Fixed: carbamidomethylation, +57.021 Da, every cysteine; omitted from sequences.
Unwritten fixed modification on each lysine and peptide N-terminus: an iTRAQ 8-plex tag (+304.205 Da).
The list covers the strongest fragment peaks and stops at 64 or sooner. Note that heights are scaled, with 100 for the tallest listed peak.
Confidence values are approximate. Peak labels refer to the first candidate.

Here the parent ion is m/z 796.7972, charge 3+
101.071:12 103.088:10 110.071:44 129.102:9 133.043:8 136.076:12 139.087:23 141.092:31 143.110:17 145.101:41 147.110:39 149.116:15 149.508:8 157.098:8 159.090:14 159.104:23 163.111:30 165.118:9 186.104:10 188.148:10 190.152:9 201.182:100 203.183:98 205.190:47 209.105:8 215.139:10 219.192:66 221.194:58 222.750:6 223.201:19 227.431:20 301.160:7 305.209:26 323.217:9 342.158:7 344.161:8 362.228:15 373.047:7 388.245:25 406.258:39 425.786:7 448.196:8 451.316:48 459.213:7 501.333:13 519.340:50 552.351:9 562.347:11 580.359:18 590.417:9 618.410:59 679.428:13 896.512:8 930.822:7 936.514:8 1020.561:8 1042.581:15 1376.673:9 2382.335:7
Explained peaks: y1 = 451.316, y2 = 580.359, y3 = 679.428, y5 = 936.514, b1 = 406.258, b2 = 519.340, b3 = 618.410, b6 = 1020.561, y2-H2O = 562.347, b2-H2O = 501.333, b10-NH3²⁺ = 896.512, a3 = 590.417, imm. Q = 101.071, imm. W = 159.090, cleaved tag = 305.209
Best hit: TLVWSEKEQVEK (prob. 99%)
Elemental formula: C87[13C]21H178N25[15N]3O31; Error: -5.5 ppm; Matched intensity: 26%; Bonds covered: 8 of 11; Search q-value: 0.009; Order taken from the database: W4-E6, E8-Q9

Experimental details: The analysed material came from Capra hircus. The sample: strain: Anhui white goat; material: ovary; itraq mix: prepubertal and pubertal ovaries. Protease used: trypsin. The instrument was Q Exactive HF.